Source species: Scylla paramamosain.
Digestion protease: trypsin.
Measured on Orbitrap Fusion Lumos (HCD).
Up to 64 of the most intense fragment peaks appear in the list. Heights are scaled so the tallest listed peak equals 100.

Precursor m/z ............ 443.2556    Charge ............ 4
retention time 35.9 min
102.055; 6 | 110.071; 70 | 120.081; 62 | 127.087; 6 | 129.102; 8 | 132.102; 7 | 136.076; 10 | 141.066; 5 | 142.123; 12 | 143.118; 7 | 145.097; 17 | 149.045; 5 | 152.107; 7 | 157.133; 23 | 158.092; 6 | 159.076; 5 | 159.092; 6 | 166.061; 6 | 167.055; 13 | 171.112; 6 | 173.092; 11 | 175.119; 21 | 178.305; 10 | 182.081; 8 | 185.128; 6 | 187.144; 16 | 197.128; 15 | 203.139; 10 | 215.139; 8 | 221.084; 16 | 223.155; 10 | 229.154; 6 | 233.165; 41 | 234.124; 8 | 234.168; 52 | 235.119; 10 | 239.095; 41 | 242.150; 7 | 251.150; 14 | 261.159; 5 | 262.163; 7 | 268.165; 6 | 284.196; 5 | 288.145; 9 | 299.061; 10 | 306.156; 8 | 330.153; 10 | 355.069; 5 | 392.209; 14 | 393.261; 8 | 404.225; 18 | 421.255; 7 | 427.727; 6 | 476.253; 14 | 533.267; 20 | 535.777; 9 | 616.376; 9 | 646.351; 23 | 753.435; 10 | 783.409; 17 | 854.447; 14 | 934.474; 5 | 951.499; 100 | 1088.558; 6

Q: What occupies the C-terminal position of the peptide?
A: Arginine, symbol R.

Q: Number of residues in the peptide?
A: The peptide is 17 residues long.

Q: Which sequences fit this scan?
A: LTAIGLLHPAHLEAASR
Posterior probability: 99%
Could also be: none

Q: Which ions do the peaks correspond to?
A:
175.119: y1
404.225: y4
533.267: y5
646.351: y6
783.409: y7
392.209: y7(2+)
854.447: y8
427.727: y8(2+)
951.499: y9
476.253: y9(2+)
1088.558: y10
215.139: b2
158.092: y1-17
934.474: y9-17
535.777: y10-18(2+)
197.128: b2-18
268.165: b3-18
187.144: a2
141.066: int(AS-18)
143.118: int(IG-28)
145.097: int(TA-28)
157.133: int(AI-28)
159.076: int(AS)
171.112: int(IG)
173.092: int(TA)
185.128: int(AI)
223.155: int(LH-28)
235.119: int(HP)
242.150: int(AIG)
251.150: int(LH)
284.196: int(IGL)
306.156: int(HPA)
421.255: int(GLLH)
102.055: imm. E
110.071: imm. H

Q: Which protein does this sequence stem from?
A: Glutathione S-transferase kappa (O3P69_016784, A0AAW0SYB1), residues 114 to 130.

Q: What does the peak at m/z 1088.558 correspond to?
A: At m/z 1088.558: y10, corresponding to the last 10 residues (HPAHLEAASR), charge 1+.

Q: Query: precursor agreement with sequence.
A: The deviation from the calculated m/z of 443.2560 is -0.9 ppm.